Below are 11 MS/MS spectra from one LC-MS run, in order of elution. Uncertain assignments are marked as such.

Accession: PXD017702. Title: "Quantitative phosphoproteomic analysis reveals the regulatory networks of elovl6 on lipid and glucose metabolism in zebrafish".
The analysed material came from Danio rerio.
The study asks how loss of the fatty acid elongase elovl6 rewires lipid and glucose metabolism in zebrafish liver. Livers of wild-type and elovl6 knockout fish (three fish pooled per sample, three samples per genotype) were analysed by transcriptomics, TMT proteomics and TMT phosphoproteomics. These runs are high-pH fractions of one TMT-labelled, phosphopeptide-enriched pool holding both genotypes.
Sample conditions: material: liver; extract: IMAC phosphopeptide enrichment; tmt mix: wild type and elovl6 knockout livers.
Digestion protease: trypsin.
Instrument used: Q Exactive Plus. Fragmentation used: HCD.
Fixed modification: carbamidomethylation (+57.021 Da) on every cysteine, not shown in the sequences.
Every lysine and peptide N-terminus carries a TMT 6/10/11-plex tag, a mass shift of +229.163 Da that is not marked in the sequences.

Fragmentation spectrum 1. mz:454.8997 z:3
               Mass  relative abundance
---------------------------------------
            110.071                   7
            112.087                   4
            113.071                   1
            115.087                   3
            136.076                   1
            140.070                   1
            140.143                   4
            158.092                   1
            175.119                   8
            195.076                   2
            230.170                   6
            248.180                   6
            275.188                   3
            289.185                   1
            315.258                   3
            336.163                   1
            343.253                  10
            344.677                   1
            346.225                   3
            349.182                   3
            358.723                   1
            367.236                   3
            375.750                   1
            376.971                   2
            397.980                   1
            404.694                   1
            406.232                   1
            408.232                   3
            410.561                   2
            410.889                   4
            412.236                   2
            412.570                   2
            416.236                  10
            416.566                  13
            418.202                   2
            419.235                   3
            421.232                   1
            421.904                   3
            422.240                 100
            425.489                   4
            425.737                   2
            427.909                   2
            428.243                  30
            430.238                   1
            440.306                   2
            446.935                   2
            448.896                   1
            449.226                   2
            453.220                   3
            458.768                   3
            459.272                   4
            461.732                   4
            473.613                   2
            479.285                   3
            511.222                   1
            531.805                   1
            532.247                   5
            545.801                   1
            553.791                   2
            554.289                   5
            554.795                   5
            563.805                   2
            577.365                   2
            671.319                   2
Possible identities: {"LPHRNS[Phospho]SSR": "95%"}
Peak identities: 422.24: precursor-H3PO4 3+; 343.25: b(1); 175.12: y(1); 110.07: immonium H; 230.17: intact tag; 532.25: y(5)-H3PO4; 461.73: y(8)-H3PO4 2+; 112.09: immonium R-NH3; 459.27: b(6)-H3PO4 2+ isotope; 458.77: b(6)-H3PO4 2+; 349.18: y(3); 367.24: b(4) 2+; 315.26: a(1); 449.23: precursor-NH3 3+; 440.31: b(2); 577.37: b(3); 418.20: y(4)-H3PO4; 358.72: b(4)-NH3 2+; 448.90: precursor-H2O 3+; 344.68: y(6)-H3PO4 2+; 289.19: b(3) 2+; 545.80: b(8)-H3PO4 2+; 158.09: y(1)-NH3

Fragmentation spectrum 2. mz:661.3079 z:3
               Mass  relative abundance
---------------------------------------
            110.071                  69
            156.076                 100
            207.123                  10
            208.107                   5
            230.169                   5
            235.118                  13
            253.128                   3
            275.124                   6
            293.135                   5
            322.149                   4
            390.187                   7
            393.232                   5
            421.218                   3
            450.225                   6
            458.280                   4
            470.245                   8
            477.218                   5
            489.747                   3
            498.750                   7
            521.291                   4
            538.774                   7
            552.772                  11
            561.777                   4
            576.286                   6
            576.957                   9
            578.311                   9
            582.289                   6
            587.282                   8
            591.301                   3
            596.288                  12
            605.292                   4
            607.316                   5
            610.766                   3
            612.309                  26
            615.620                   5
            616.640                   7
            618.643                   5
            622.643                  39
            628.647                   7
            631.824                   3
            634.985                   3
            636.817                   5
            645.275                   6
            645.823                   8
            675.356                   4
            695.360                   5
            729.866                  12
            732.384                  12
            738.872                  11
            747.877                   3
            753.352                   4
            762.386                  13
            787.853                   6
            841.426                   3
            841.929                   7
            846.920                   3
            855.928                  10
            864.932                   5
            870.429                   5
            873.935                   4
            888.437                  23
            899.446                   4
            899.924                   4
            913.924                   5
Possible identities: {"YQGPGSS[Phospho]PHSVVSPHH": "85%", "YQGPGS[Phospho]SPHSVVSPHH": "15%"}
The doubt is over which residue is modified.
Peak identities (best match): 156.08: y(1); 110.07: immonium H; 888.44: b(7)-H3PO4; 235.12: int(PH); 762.39: y(7); 732.38: b(5); 207.12: int(PH-CO); 578.31: b(3); 498.75: y(9) 2+; 628.65: precursor-H3PO4 3+; 390.19: y(3); 275.12: y(2)-H2O; 450.23: y(8) 2+; 787.85: b(13)-H2O 2+; 645.28: b(10)-H2O 2+; 576.29: y(5); 230.17: intact tag; 864.93: b(15)-H3PO4 2+; 293.14: y(2); 913.92: b(15) 2+; 607.32: int(PHSVVS); 393.23: b(1); 477.22: y(4); 521.29: b(2); 605.29: b(10)-H3PO4 2+; 753.35: b(12) 2+; 561.78: b(9)-H3PO4 2+; 322.15: int(PHS); 899.45: y(8); 489.75: y(9)-H2O 2+; 610.77: b(9) 2+; 747.88: b(13)-H3PO4 2+; 421.22: int(PHSV)

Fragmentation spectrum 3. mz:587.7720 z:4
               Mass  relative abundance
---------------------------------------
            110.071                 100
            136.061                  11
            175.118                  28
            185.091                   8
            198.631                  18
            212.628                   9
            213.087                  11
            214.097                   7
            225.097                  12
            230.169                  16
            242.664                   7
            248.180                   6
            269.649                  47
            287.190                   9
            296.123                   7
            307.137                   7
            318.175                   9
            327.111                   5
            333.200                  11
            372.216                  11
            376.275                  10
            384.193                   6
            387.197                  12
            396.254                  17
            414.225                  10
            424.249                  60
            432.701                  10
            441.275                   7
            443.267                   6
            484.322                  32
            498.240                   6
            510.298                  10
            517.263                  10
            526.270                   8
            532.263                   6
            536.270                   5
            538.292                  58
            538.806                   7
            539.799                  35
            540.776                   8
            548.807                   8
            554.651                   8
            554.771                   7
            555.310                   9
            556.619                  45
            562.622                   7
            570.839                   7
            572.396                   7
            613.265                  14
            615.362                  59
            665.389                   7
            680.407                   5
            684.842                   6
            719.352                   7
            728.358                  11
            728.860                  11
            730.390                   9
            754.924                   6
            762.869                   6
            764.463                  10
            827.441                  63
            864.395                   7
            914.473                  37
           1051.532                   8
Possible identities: {"GHNPCS[Phospho]PTHHSPDMPVLR": "90%", "GHNPCSPT[Phospho]HHSPDMPVLR": "10%"}
The doubt is over which residue is modified.
Peak identities (best match): 110.07: immonium H; 827.44: y(7); 424.25: b(2); 615.36: y(5); 538.29: b(3); 269.65: b(3) 2+; 914.47: y(8); 484.32: y(4); 175.12: y(1); 396.25: a(2); 230.17: intact tag; 225.10: int(HS); 728.86: y(13)-H3PO4 2+ isotope; 213.09: int(PD); 728.36: y(13)-H3PO4 2+; 432.70: b(6)-H3PO4 2+; 510.30: a(3); 517.26: y(9)-H2O 2+; 414.23: y(7) 2+; 212.63: b(2) 2+; 318.18: b(4) 2+; 287.19: b(1); 730.39: y(6); 185.09: int(SP); 1051.53: y(9); 526.27: y(9) 2+; 864.40: b(6)-H3PO4; 242.66: y(4) 2+; 684.84: y(12)-H2O 2+

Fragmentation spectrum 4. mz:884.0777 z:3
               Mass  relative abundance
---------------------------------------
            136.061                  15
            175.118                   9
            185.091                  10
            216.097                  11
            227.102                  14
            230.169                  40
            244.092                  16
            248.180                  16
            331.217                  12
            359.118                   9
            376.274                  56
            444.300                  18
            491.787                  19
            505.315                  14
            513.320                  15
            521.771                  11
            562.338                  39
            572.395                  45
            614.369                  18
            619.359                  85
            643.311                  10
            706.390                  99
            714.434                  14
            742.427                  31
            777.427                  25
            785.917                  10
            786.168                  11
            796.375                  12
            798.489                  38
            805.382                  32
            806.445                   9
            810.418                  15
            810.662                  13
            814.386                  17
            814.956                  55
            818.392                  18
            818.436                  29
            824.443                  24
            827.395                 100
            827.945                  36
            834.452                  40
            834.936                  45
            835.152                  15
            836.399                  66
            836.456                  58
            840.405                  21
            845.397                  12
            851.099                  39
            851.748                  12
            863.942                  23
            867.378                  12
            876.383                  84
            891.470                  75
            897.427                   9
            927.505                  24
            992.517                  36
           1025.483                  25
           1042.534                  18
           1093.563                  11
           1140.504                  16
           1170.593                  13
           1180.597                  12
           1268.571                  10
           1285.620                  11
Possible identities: {"TLS[Phospho]TQGQDQDSSTTGGASGGEK": "90%", "TLST[Phospho]QGQDQDSSTTGGASGGEK": "5%"}
The doubt is over which residue is modified.
Peak identities (best match): 706.39: y(5); 619.36: y(4); 891.47: y(8); 376.27: y(1); 834.45: y(7); 230.17: intact tag; 562.34: y(3); 992.52: y(9); 742.43: b(5)-H3PO4; 1025.48: b(7); 777.43: y(6); 927.51: b(7)-H3PO4; 840.41: b(5); 614.37: b(4)-H3PO4; 444.30: b(2); 1042.53: b(8)-H3PO4; 244.09: int(QD); 1140.50: b(8); 513.32: b(3)-H3PO4; 505.32: y(2); 1170.59: b(9)-H3PO4; 331.22: b(1); 1180.60: y(11); 1285.62: b(10)-H3PO4; 1093.56: y(10); 216.10: int(TGG); 1268.57: b(9); 359.12: int(DQD); 897.43: b(6)

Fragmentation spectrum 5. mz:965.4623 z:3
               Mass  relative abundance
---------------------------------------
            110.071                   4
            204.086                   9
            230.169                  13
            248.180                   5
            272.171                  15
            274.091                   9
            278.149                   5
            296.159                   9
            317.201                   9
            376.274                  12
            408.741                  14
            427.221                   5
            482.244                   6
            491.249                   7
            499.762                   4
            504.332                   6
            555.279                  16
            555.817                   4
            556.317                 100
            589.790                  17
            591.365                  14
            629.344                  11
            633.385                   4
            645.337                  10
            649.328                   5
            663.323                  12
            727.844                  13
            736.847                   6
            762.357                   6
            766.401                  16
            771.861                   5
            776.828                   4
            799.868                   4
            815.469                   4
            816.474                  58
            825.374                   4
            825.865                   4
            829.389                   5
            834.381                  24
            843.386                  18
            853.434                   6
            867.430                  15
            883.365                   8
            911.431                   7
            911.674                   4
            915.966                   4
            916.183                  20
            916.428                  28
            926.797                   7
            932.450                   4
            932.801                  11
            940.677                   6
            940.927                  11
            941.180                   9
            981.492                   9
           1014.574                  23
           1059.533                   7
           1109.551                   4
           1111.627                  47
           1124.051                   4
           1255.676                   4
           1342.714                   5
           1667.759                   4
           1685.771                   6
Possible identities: {"SPSQHSQQS[Phospho]FESGSPPTPQSQK": "99%"}
Peak identities: 556.32: y(8) 2+; 816.47: y(5); 1111.63: y(8); 1014.57: y(7); 843.39: b(14)-H3PO4 2+; 589.79: b(9)-H3PO4 2+; 766.40: b(5); 555.28: b(8) 2+; 408.74: y(5) 2+; 591.37: y(3); 230.17: intact tag; 727.84: b(11)-H3PO4 2+; 376.27: y(1); 663.32: b(10)-H3PO4 2+; 932.80: precursor-H3PO4 3+; 629.34: b(4); 317.20: b(1); 981.49: b(7); 296.16: int(PPT); 883.37: b(14)-H2O 2+; 491.25: b(7) 2+; 853.43: b(6); 1685.77: b(14)-H3PO4; 482.24: b(7)-H2O 2+; 504.33: y(2); 427.22: b(6) 2+; 1342.71: y(11); 278.15: int(PPT-H2O); 776.83: b(11) 2+; 110.07: immonium H; 1109.55: b(8); 799.87: b(13)-H3PO4 2+; 1255.68: y(10)

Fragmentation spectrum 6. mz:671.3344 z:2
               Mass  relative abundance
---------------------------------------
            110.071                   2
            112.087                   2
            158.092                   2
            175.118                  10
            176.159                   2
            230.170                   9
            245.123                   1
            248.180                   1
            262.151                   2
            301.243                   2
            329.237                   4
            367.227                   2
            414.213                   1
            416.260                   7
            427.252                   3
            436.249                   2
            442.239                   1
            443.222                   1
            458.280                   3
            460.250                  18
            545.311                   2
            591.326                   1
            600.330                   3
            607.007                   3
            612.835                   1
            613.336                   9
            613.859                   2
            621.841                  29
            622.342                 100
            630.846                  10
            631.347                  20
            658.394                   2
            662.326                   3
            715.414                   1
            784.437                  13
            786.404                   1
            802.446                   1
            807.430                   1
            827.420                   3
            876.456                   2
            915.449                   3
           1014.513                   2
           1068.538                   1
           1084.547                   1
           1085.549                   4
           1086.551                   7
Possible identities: {"VESLGS[Phospho]PTSR": "99%"}
Peak identities: 622.34: precursor-H3PO4 2+; 460.25: y(4); 784.44: b(6)-H3PO4; 175.12: y(1); 230.17: intact tag; 329.24: b(1); 458.28: b(2); 662.33: precursor-H2O 2+; 915.45: y(9)-H3PO4; 658.39: b(4); 301.24: a(1); 545.31: b(3); 262.15: y(2); 158.09: y(1)-NH3; 112.09: immonium R-NH3; 245.12: y(2)-NH3; 715.41: b(5); 442.24: y(4)-H2O; 443.22: y(4)-NH3; 786.40: y(8)-H3PO4

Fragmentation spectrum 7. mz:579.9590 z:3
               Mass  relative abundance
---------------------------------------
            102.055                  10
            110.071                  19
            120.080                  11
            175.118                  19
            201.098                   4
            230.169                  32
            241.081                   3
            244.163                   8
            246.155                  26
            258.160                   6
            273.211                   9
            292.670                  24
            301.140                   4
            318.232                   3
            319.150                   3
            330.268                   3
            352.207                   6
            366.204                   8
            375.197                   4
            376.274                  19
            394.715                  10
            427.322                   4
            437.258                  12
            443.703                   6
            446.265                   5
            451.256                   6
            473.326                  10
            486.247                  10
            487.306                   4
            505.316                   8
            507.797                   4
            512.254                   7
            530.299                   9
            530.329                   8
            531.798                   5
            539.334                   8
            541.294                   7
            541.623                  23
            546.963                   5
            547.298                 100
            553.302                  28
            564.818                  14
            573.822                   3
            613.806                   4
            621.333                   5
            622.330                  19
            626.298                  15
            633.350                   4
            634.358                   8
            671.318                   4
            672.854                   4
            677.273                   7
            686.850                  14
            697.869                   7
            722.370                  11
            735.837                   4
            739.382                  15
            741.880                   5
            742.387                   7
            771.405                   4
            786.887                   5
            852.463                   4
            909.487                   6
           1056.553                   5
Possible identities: {"RES[Phospho]FGIINHEAR": "99%"}
Peak identities: 547.30: precursor-H3PO4 3+; 230.17: intact tag; 246.16: y(2); 292.67: b(3)-H3PO4 2+; 175.12: y(1); 110.07: immonium H; 626.30: y(5); 739.38: y(6); 564.82: b(8)-H3PO4 2+; 120.08: immonium F; 394.72: b(5)-H3PO4 2+; 102.06: immonium E; 366.20: b(4)-H3PO4 2+; 697.87: b(10)-H3PO4 2+; 512.25: y(4); 909.49: y(8); 443.70: b(5) 2+; 258.16: b(2) 2+; 451.26: b(6)-H3PO4 2+; 1056.55: y(9); 852.46: y(7); 613.81: b(8) 2+; 507.80: b(7)-H3PO4 2+; 375.20: y(3); 633.35: b(9)-H3PO4 2+

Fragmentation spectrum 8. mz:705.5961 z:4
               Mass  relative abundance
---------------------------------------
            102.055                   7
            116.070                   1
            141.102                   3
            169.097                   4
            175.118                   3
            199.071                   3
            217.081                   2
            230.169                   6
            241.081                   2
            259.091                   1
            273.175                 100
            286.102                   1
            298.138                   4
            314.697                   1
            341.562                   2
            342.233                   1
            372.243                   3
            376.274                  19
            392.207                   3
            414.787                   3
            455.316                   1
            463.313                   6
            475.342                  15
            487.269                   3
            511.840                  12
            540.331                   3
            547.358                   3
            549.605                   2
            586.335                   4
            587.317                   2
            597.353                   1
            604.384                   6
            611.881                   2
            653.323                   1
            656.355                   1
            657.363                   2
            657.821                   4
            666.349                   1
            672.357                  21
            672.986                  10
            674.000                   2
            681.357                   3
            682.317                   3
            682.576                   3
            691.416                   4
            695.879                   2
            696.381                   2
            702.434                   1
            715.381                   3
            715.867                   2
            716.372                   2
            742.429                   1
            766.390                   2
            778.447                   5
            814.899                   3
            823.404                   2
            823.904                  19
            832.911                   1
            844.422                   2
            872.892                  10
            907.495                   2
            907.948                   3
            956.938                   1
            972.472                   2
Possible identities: {"GEAVEECKS[Phospho]TDPAESSEVK": "90%", "GEAVEECKST[Phospho]DPAESSEVK": "10%"}
The doubt is over which residue is modified.
Peak identities (best match): 672.36: b(8)-H2O 2+; 823.90: b(11)-H3PO4 2+; 376.27: y(1); 475.34: y(2); 872.89: b(11) 2+; 102.06: immonium E; 604.38: y(3); 230.17: intact tag; 778.45: y(5); 298.14: int(PAE); 691.42: y(4); 586.34: b(4); 907.95: b(13)-H3PO4 2+; 681.36: b(8) 2+; 487.27: b(3); 715.38: b(5); 972.47: b(14)-H3PO4 2+; 716.37: b(9)-H3PO4 2+ isotope; 715.87: b(9)-H3PO4 2+; 766.39: b(10)-H3PO4 2+; 907.50: y(6); 844.42: b(6); 956.94: b(13) 2+

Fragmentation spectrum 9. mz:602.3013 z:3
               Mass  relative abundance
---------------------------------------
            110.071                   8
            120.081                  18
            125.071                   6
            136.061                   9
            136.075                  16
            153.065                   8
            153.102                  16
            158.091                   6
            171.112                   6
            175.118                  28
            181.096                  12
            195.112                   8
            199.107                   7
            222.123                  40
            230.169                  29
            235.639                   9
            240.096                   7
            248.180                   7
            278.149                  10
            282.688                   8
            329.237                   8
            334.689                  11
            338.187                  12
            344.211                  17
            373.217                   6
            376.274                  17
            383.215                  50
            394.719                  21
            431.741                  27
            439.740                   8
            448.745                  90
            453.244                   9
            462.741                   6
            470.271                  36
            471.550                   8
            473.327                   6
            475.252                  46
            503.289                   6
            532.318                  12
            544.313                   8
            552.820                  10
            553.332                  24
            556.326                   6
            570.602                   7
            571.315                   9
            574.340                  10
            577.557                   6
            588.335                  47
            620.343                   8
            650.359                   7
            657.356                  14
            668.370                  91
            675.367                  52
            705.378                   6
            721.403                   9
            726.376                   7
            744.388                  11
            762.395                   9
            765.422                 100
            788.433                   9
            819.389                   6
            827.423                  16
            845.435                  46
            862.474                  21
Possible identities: {"NMISST[Phospho]PPPTPPTR": "90%", "NMISS[Phospho]TPPPTPPTR": "5%"}
The doubt is over which residue is modified.
Peak identities (best match): 765.42: y(7); 668.37: y(6); 675.37: b(4); 383.22: y(7) 2+; 588.34: b(3); 475.25: b(2); 845.44: b(6)-H3PO4; 470.27: y(4); 230.17: intact tag; 175.12: y(1); 431.74: y(8) 2+; 862.47: y(8); 344.21: b(1); 657.36: b(4)-H2O; 181.10: int(PT-H2O); 744.39: b(5)-H2O; 334.69: y(6) 2+; 571.32: y(5); 235.64: y(4) 2+; 762.40: b(5); 453.24: y(4)-NH3; 195.11: int(PP); 650.36: y(6)-H2O; 199.11: int(PT); 158.09: y(1)-NH3; 373.22: y(3); 171.11: int(PT-CO)

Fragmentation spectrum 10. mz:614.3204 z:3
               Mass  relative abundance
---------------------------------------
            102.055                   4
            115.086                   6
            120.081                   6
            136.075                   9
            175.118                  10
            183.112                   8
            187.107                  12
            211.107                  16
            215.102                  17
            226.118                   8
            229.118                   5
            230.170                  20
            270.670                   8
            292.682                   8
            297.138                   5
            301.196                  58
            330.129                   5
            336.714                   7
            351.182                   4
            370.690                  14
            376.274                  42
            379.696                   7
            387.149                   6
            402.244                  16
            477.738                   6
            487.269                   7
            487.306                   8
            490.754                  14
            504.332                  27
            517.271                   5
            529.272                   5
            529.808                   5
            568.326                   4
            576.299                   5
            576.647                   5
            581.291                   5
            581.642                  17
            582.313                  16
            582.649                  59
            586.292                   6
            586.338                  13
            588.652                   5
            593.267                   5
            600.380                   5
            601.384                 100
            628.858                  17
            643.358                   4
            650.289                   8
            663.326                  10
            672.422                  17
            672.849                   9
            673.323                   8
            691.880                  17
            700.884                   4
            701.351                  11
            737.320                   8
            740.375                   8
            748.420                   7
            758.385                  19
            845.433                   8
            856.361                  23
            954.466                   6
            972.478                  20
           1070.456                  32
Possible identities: {"TSS[Phospho]VGDVDVAPQK": "45%", "TS[Phospho]SVGDVDVAPQK": "40%", "T[Phospho]SSVGDVDVAPQK": "10%"}
The doubt is over which residue is modified.
Peak identities (best match): 601.38: y(3); 301.20: y(3) 2+; 376.27: y(1); 1070.46: b(8); 504.33: y(2); 856.36: b(6); 230.17: intact tag; 972.48: b(8)-H3PO4; 758.39: b(6)-H3PO4; 672.42: y(4); 628.86: y(10) 2+; 215.10: int(DV); 586.34: b(4)-H3PO4; 187.11: int(DV-CO); 226.12: int(PQ); 292.68: y(3)-NH3 2+; 487.31: y(2)-NH3; 487.27: b(3)-H3PO4; 336.71: y(4) 2+; 387.15: int(GDVD); 330.13: int(DVD); 643.36: b(5)-H3PO4

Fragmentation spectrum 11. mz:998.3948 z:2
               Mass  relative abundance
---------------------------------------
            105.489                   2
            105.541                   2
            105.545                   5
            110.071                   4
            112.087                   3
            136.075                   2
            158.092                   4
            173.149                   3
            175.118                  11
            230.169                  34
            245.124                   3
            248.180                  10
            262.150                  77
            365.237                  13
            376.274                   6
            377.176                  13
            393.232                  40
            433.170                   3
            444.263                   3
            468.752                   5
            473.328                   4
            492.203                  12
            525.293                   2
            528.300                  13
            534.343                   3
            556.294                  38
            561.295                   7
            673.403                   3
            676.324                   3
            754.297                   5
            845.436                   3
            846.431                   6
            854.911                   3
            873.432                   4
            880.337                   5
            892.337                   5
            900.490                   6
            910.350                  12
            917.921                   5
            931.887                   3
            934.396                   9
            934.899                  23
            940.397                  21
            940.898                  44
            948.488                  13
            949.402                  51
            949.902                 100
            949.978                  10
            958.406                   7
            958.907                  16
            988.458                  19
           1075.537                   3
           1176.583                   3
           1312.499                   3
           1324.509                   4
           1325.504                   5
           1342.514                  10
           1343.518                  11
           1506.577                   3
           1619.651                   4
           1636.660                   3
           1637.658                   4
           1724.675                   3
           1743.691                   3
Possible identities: {"YYPGYDSS[Phospho]FDDDSR": "50%", "YYPGYDS[Phospho]SFDDDSR": "45%"}
The doubt is over which residue is modified.
Peak identities (best match): 949.90: precursor-H3PO4 2+ isotope; 262.15: y(2); 949.40: precursor-H3PO4 2+; 393.23: b(1); 556.29: b(2); 230.17: intact tag; 988.46: b(6); 377.18: y(3); 528.30: a(2); 365.24: a(1); 492.20: y(4); 910.35: y(8)-H3PO4; 175.12: y(1); 1343.52: y(12)-H3PO4 isotope; 1342.51: y(12)-H3PO4; 754.30: y(6); 1637.66: b(12)-H3PO4 isotope; 158.09: y(1)-NH3; 873.43: b(5); 245.12: y(2)-NH3; 433.17: int(PGYD); 112.09: immonium R-NH3; 845.44: a(5); 1636.66: b(12)-H3PO4; 136.08: immonium Y